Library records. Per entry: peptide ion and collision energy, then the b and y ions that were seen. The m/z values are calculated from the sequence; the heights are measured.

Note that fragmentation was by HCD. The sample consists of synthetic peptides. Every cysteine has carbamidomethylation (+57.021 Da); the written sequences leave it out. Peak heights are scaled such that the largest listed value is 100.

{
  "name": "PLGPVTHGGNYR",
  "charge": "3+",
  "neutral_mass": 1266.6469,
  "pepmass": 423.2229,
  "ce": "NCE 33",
  "peaks": [
  {"peak_mz": 175.1190, "y": 100, "ann": "y(1)"},
  {"peak_mz": 211.1441, "y": 25, "ann": "b(2)"},
  {"peak_mz": 268.1656, "y": 28, "ann": "b(3)"},
  {"peak_mz": 352.1672, "y": 59, "ann": "y(6)²⁺"},
  {"peak_mz": 402.6910, "y": 32, "ann": "y(7)²⁺"},
  {"peak_mz": 500.7516, "y": 24, "ann": "y(9)²⁺"},
  {"peak_mz": 529.2623, "y": 63, "ann": "y(10)²⁺"},
  {"peak_mz": 566.2681, "y": 95, "ann": "y(5)"},
  {"peak_mz": 585.8044, "y": 47, "ann": "y(11)²⁺"},
  {"peak_mz": 703.3270, "y": 84, "ann": "y(6)"},
  {"peak_mz": 804.3748, "y": 65, "ann": "y(7)"}
]
}

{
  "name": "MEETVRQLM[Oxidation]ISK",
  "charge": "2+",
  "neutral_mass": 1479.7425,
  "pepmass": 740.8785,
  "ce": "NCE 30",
  "peaks": [
  {"peak_mz": 147.1128, "y": 36, "ann": "y(1)"},
  {"peak_mz": 234.1448, "y": 100, "ann": "y(2)"},
  {"peak_mz": 261.0904, "y": 37, "ann": "b(2)"},
  {"peak_mz": 347.2289, "y": 30, "ann": "y(3)"},
  {"peak_mz": 390.1329, "y": 13, "ann": "b(3)"},
  {"peak_mz": 437.7080, "y": 8, "ann": "b(7)²⁺"},
  {"peak_mz": 491.1806, "y": 7, "ann": "b(4)"},
  {"peak_mz": 494.2500, "y": 27, "ann": "b(8)²⁺"},
  {"peak_mz": 494.2643, "y": 27, "ann": "y(4)"},
  {"peak_mz": 546.3157, "y": 12, "ann": "y(9)²⁺"},
  {"peak_mz": 567.7678, "y": 35, "ann": "b(9)²⁺"},
  {"peak_mz": 590.2490, "y": 2, "ann": "b(5)"},
  {"peak_mz": 607.3484, "y": 4, "ann": "y(5)"},
  {"peak_mz": 610.8370, "y": 24, "ann": "y(10)²⁺"},
  {"peak_mz": 624.3098, "y": 4, "ann": "b(10)²⁺"},
  {"peak_mz": 667.8258, "y": 11, "ann": "b(11)²⁺"},
  {"peak_mz": 675.3583, "y": 12, "ann": "y(11)²⁺"},
  {"peak_mz": 735.4069, "y": 4, "ann": "y(6)"},
  {"peak_mz": 746.3502, "y": 13, "ann": "b(6)"},
  {"peak_mz": 891.5081, "y": 10, "ann": "y(7)"},
  {"peak_mz": 987.4928, "y": 37, "ann": "b(8)"},
  {"peak_mz": 990.5765, "y": 4, "ann": "y(8)"},
  {"peak_mz": 1091.6241, "y": 6, "ann": "y(9)"},
  {"peak_mz": 1134.5282, "y": 43, "ann": "b(9)"},
  {"peak_mz": 1247.6123, "y": 28, "ann": "b(10)"},
  {"peak_mz": 1334.6443, "y": 18, "ann": "b(11)"},
  {"peak_mz": 1349.7094, "y": 3, "ann": "y(11)"}
]
}

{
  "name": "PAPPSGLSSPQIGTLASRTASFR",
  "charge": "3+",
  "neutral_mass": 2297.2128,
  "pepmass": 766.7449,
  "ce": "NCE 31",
  "peaks": [
  {"peak_mz": 169.0972, "y": 43, "ann": "b(2)"},
  {"peak_mz": 175.1190, "y": 11, "ann": "y(1)"},
  {"peak_mz": 266.1499, "y": 7, "ann": "b(3)"},
  {"peak_mz": 363.2027, "y": 4, "ann": "b(4)"},
  {"peak_mz": 507.2562, "y": 3, "ann": "b(6)"},
  {"peak_mz": 581.3042, "y": 2, "ann": "y(5)"},
  {"peak_mz": 640.3595, "y": 4, "ann": "y(12)²⁺"},
  {"peak_mz": 752.9152, "y": 22, "ann": "y(14)²⁺"},
  {"peak_mz": 796.4312, "y": 20, "ann": "y(15)²⁺"},
  {"peak_mz": 839.9472, "y": 37, "ann": "y(16)²⁺"},
  {"peak_mz": 896.4892, "y": 9, "ann": "y(17)²⁺"},
  {"peak_mz": 924.9999, "y": 21, "ann": "y(18)²⁺"},
  {"peak_mz": 968.5160, "y": 35, "ann": "y(19)²⁺"},
  {"peak_mz": 1008.5585, "y": 15, "ann": "y(9)"},
  {"peak_mz": 1017.0424, "y": 100, "ann": "y(20)²⁺"},
  {"peak_mz": 1065.5687, "y": 38, "ann": "y(21)²⁺"},
  {"peak_mz": 1101.0873, "y": 6, "ann": "y(22)²⁺"}
]
}

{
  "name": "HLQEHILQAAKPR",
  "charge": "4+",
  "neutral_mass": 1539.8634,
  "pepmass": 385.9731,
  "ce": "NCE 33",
  "peaks": [
  {"peak_mz": 136.5895, "y": 2, "ann": "y(2)²⁺"},
  {"peak_mz": 175.1190, "y": 39, "ann": "y(1)"},
  {"peak_mz": 236.1555, "y": 3, "ann": "y(4)²⁺"},
  {"peak_mz": 251.1503, "y": 26, "ann": "b(2)"},
  {"peak_mz": 271.6741, "y": 4, "ann": "y(5)²⁺"},
  {"peak_mz": 272.1717, "y": 100, "ann": "y(2)"},
  {"peak_mz": 323.1588, "y": 49, "ann": "b(5)²⁺"},
  {"peak_mz": 335.7034, "y": 4, "ann": "y(6)²⁺"},
  {"peak_mz": 345.2137, "y": 7, "ann": "y(9)³⁺"},
  {"peak_mz": 379.2088, "y": 5, "ann": "b(3)"},
  {"peak_mz": 379.7008, "y": 48, "ann": "b(6)²⁺"},
  {"peak_mz": 392.2454, "y": 10, "ann": "y(7)²⁺"},
  {"peak_mz": 400.2667, "y": 28, "ann": "y(3)"},
  {"peak_mz": 436.2429, "y": 34, "ann": "b(7)²⁺"},
  {"peak_mz": 448.7874, "y": 4, "ann": "y(8)²⁺"},
  {"peak_mz": 471.3038, "y": 35, "ann": "y(4)"},
  {"peak_mz": 500.2722, "y": 36, "ann": "b(8)²⁺"},
  {"peak_mz": 508.2514, "y": 21, "ann": "b(4)"},
  {"peak_mz": 517.3169, "y": 6, "ann": "y(9)²⁺"},
  {"peak_mz": 535.7907, "y": 7, "ann": "b(9)²⁺"},
  {"peak_mz": 542.3409, "y": 35, "ann": "y(5)"},
  {"peak_mz": 581.8382, "y": 2, "ann": "y(10)²⁺"},
  {"peak_mz": 645.3104, "y": 39, "ann": "b(5)"},
  {"peak_mz": 670.3995, "y": 17, "ann": "y(6)"},
  {"peak_mz": 758.3944, "y": 11, "ann": "b(6)"},
  {"peak_mz": 783.4835, "y": 8, "ann": "y(7)"},
  {"peak_mz": 871.4785, "y": 5, "ann": "b(7)"},
  {"peak_mz": 896.5676, "y": 3, "ann": "y(8)"}
]
}

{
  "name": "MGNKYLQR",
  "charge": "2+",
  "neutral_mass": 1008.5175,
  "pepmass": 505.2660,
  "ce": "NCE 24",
  "peaks": [
  {"peak_mz": 175.1190, "y": 24, "ann": "y(1)"},
  {"peak_mz": 189.0692, "y": 12, "ann": "b(2)"},
  {"peak_mz": 303.1122, "y": 17, "ann": "b(3)"},
  {"peak_mz": 303.1775, "y": 11, "ann": "y(2)"},
  {"peak_mz": 354.2136, "y": 5, "ann": "y(5)²⁺"},
  {"peak_mz": 411.2350, "y": 48, "ann": "y(6)²⁺"},
  {"peak_mz": 416.2616, "y": 36, "ann": "y(3)"},
  {"peak_mz": 431.2071, "y": 16, "ann": "b(4)"},
  {"peak_mz": 439.7458, "y": 59, "ann": "y(7)²⁺"},
  {"peak_mz": 579.3250, "y": 100, "ann": "y(4)"},
  {"peak_mz": 594.2704, "y": 15, "ann": "b(5)"},
  {"peak_mz": 707.3545, "y": 8, "ann": "b(6)"},
  {"peak_mz": 707.4199, "y": 28, "ann": "y(5)"},
  {"peak_mz": 821.4628, "y": 13, "ann": "y(6)"},
  {"peak_mz": 835.4131, "y": 7, "ann": "b(7)"},
  {"peak_mz": 878.4843, "y": 27, "ann": "y(7)"}
]
}